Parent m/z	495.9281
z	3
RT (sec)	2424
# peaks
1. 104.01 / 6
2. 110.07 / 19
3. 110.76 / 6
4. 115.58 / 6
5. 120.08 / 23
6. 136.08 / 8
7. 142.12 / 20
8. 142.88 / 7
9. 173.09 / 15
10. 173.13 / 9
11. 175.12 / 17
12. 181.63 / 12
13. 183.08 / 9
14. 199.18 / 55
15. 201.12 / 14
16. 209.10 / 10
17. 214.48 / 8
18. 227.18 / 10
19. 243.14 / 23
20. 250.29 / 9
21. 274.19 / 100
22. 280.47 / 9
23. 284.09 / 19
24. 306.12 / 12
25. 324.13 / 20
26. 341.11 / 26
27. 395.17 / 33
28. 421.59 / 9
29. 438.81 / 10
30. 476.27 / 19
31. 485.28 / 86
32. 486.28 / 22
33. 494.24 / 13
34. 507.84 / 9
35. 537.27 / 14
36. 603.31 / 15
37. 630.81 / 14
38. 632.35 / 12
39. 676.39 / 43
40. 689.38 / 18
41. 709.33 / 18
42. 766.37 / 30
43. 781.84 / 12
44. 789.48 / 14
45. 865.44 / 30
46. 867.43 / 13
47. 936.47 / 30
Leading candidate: LIGEHAVYDVDVR
Posterior probability: 99%
Could also be: none
Molecular formula: C66H104N18O21
Theoretical neutral mass: 1484.7623 Da
Precursor mass error: +0.1 ppm
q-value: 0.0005
Order not fixed by the main ion series: G3-E4, D9-D11
Ions assigned: 274.19 = y2; 199.18 = a2; 395.17 = internal GEHA; 865.44 = y7; 766.37 = y6; 936.47 = y8; 324.13 = internal GEH; 110.07 = imm. H; 175.12 = y1; 603.31 = y5; 537.27 = y9²⁺; 306.12 = internal GEH-H2O; 227.18 = b2; 136.08 = imm. Y

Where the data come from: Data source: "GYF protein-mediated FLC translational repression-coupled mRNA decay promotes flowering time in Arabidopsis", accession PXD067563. The sample was obtained from Arabidopsis thaliana. Recorded for this sample: material: seedlings; time: 1 week old; genotype: wild type; treatment: GFP-Trap pull-down; extract: GFP-Trap immunoprecipitate, on-bead digest. Protease for the digest: trypsin. The instrument was Orbitrap Eclipse, and the fragmentation method was HCD.